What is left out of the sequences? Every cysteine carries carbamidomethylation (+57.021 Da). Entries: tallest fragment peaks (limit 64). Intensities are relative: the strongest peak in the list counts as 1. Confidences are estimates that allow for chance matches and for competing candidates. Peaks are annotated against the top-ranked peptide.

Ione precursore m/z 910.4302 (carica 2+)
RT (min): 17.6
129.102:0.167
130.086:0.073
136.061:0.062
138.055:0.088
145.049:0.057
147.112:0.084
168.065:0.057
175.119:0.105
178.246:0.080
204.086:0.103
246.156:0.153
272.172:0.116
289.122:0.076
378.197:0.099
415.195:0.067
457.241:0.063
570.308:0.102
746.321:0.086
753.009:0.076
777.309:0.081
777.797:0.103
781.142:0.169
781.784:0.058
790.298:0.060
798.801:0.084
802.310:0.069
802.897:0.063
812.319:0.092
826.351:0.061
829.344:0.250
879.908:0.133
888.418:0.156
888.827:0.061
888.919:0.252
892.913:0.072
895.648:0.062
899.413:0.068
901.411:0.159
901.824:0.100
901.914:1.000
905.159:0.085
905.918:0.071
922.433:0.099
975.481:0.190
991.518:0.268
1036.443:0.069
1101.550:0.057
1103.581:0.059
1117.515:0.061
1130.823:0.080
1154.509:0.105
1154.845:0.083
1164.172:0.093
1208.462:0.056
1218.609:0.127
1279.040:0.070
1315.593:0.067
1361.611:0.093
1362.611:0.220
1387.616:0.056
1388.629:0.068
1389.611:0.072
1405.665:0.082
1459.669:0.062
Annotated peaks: 901.91 [precursor-NH3²⁺], 991.52 [y9], 829.34 [b7], 175.12 [y1], 812.32 [b7-NH3], 1405.67 [y13], 1388.63 [y13-NH3], 1315.59 [b12], 415.20 [b3]
Proposed peptide: REEGNQDQTGSLTQTR (90%)
PTMs: none
Formula: C70H118N26O31
Theoretical neutral mass: 1818.8456 Da
Precursor error: +0.1 ppm
Backbone bonds with an ion: 4 of 15
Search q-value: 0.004
Protein: Rho guanine nucleotide exchange factor 17 (Arhgef17, Q80U35)

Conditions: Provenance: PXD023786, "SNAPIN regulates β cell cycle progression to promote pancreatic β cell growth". Sample origin: Mus musculus. Experimental condition: strain: Min6; material: pancreatic beta cell line cells; treatment: anti-Flag pull-down; extract: Flag immunoprecipitation eluate. The digest was prepared with trypsin. The instrument in this experiment was Orbitrap Fusion Lumos; ions were fragmented by HCD.